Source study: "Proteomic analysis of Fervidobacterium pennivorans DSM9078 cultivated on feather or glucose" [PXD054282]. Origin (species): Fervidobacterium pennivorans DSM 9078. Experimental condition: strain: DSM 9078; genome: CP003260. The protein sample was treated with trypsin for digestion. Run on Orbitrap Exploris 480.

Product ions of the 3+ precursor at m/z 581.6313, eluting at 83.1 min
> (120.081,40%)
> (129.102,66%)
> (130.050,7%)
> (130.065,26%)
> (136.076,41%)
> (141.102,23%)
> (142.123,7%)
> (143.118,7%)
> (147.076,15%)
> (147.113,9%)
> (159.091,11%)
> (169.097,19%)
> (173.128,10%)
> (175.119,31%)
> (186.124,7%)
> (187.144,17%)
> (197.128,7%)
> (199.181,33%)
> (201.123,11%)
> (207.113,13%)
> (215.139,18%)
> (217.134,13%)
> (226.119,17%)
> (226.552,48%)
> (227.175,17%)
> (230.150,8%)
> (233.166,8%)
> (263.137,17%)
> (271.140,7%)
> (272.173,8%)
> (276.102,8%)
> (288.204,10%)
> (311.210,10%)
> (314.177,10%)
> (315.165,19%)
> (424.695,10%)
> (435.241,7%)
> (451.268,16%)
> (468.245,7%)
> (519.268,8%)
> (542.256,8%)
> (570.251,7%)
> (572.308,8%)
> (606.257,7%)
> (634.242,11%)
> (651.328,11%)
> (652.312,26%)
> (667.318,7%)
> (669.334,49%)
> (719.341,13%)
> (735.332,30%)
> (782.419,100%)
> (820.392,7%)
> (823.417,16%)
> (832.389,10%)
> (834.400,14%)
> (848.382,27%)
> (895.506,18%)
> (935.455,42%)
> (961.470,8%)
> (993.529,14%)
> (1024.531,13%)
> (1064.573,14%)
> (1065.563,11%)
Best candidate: LTKDGGM[Oxidation]EIIW[Dioxidation]YLR
Estimated confidence: 0.90
Lower-ranked matches: nothing close
Modifications: oxidation on M7 and dioxidation on W11 | Formula: C78H123N19O24S | Share of listed intensity explained: 38% | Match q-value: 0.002 | Taxon: Fervidobacterium pennivorans | Residues the ladder does not order: L1-T2, K3-G6
Matched peaks: 136.08: imm. Y | 159.09: imm. W | 175.12: y1 | 187.14: a2 | 197.13: b2-H2O | 215.14: b2 | 288.20: y2 | 424.70: b8++ | 451.27: y3 | 572.31: b6 | 651.33: y4-H2O | 652.31: y4-NH3 | 669.33: y4 | 719.34: b7 | 782.42: y5 | 820.39: a8 | 848.38: b8 | 895.51: y6 | 961.47: b9